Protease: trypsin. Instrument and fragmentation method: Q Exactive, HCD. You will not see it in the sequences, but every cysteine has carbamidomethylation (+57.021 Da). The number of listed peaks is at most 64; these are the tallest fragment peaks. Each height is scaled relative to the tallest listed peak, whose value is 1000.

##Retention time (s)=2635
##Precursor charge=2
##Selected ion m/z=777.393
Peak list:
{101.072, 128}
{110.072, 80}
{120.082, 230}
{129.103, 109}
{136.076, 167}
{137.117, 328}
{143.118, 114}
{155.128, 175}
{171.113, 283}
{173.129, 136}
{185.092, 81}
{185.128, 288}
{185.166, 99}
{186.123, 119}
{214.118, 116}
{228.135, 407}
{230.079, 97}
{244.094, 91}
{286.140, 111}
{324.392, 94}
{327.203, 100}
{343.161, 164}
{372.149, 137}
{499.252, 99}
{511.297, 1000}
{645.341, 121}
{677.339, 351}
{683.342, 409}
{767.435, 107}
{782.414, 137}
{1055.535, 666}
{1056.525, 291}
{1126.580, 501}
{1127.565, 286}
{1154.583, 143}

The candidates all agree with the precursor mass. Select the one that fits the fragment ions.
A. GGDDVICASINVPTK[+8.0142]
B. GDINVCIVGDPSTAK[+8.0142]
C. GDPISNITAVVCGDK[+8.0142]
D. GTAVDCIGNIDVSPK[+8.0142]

GDINVCIVGDPSTAK[+8.0142], labeled B.

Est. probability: 99%
Assignments:
* 155.128 = y1
* 511.297 = y5
* 683.342 = y7
* 782.414 = y8
* 1055.535 = y10
* 1154.583 = y11
* 286.140 = b3
* 499.252 = b5
* 137.117 = y1-H2O
* 327.203 = int(INV)
* 343.161 = int(DIN)